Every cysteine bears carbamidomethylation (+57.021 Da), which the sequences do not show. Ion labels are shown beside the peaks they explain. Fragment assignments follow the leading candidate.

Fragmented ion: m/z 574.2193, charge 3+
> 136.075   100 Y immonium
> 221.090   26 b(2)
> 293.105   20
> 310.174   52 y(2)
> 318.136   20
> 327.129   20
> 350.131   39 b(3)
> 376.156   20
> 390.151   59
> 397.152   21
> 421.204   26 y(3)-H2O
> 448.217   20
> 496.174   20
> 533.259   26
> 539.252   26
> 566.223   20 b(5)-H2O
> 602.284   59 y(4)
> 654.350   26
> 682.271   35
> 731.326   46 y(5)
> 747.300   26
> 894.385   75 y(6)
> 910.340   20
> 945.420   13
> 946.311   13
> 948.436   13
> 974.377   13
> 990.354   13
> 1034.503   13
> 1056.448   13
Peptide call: YGEYAY[Phospho]YEYEYK
Reliability: possible
Competing matches: YGEY[Phospho]AYYEYEYK [unlikely]
Neutral mass: 1719.636 Da

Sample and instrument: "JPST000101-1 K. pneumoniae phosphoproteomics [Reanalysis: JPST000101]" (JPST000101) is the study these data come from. Taxon: Klebsiella pneumoniae. Sample conditions: extract: phosphopeptide enrichment. The digestion used trypsin. Mass spectrometer used: TripleTOF 5600.